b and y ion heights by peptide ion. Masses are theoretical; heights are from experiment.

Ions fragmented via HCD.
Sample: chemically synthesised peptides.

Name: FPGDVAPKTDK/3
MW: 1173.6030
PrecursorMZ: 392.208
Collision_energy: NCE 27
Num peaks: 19
147.113 10 y(1)
245.128 5 b(2)
262.140 4 y(2)
294.671 16 y(5)^2+
330.190 5 y(6)^2+
363.187 14 y(3)
379.724 12 y(7)^2+
417.177 6 b(4)
437.237 4 y(8)^2+
465.748 38 y(9)^2+
491.282 6 y(4)
514.275 100 y(10)^2+
516.245 6 b(5)
587.282 1 b(6)
588.335 53 y(5)
659.372 29 y(6)
758.441 9 y(7)
873.468 8 y(8)
930.489 20 y(9)

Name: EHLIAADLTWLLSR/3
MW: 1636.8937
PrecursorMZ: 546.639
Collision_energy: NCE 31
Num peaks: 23
175.119 16 y(1)
244.663 1 y(4)^2+
262.151 24 y(2)
267.109 22 b(2)
318.179 2 b(6)^2+
337.703 9 y(5)^2+
375.235 80 y(3)
375.693 4 b(7)^2+
380.193 27 b(3)
388.227 3 y(6)^2+
482.759 7 b(9)^2+
488.319 100 y(4)
493.277 18 b(4)
564.314 19 b(5)
635.351 14 b(6)
674.398 91 y(5)
750.378 61 b(7)
754.933 4 y(13)^2+
775.446 41 y(6)
863.462 24 b(8)
888.530 2 y(7)
964.510 16 b(9)
1150.589 2 b(10)

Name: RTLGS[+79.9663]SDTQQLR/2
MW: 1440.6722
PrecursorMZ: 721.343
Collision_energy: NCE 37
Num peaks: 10
175.119 58 y(1)
258.156 9 b(2)
288.203 8 y(2)
371.240 8 b(3)
416.262 6 y(3)
428.262 11 b(4)
544.320 7 y(4)
645.368 100 y(5)
760.395 15 y(6)
847.427 3 y(7)

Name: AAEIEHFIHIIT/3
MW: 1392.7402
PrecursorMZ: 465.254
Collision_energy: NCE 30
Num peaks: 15
120.066 54 y(1)
143.081 100 b(2)
233.150 48 y(2)
272.124 14 b(3)
483.293 14 y(4)
505.277 10 y(8)^2+
524.764 100 b(9)^2+
561.819 11 y(9)^2+
626.340 23 y(10)^2+
661.859 22 y(11)^2+
798.378 22 b(7)
880.504 15 y(7)
911.462 44 b(8)
1009.547 9 y(8)
1048.521 17 b(9)

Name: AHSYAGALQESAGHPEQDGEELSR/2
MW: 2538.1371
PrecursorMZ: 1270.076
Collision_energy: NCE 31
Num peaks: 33
175.119 15 y(1)
209.103 41 b(2)
262.151 8 y(2)
296.135 22 b(3)
375.235 11 y(3)
459.199 8 b(4)
504.278 13 y(4)
530.236 20 b(5)
587.257 12 b(6)
658.294 29 b(7)
690.342 72 y(6)
771.378 24 b(8)
805.369 9 y(7)
899.437 13 b(9)
933.427 12 y(8)
1005.462 3 y(19)^2+
1028.480 13 b(10)
1040.980 3 y(20)^2+
1062.470 4 y(9)
1115.512 4 b(11)
1159.523 100 y(10)
1166.028 4 y(22)^2+
1186.549 5 b(12)
1243.570 8 b(13)
1296.582 14 y(11)
1353.603 28 y(12)
1380.629 27 b(14)
1424.640 7 y(13)
1511.672 16 y(14)
1606.724 2 b(16)
1640.715 5 y(15)
1768.773 4 y(16)
1849.810 5 b(18)

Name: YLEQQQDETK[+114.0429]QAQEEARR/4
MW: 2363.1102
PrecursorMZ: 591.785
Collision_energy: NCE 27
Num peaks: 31
175.119 5 y(1)
201.632 4 y(3)^2+
266.154 3 y(4)^2+
277.155 74 b(2)
394.704 7 y(6)^2+
402.257 2 y(3)
406.197 13 b(3)
410.550 4 y(9)^3+
430.223 21 y(7)^2+
444.232 11 y(10)^3+
487.246 6 y(11)^3+
494.252 37 y(8)^2+
525.589 10 y(12)^3+
534.256 7 b(4)
568.275 9 y(13)^3+
610.961 17 y(14)^3+
615.321 28 y(9)^2+
653.647 30 y(15)^3+
662.314 8 b(5)
665.845 47 y(10)^2+
696.662 100 y(16)^3+
730.366 43 y(11)^2+
734.356 69 y(17)^3+
787.880 94 y(12)^2+
788.866 21 b(12)^2+
790.373 3 b(6)
851.909 75 y(13)^2+
852.895 21 b(13)^2+
905.400 5 b(7)
915.938 78 y(14)^2+
979.967 13 y(15)^2+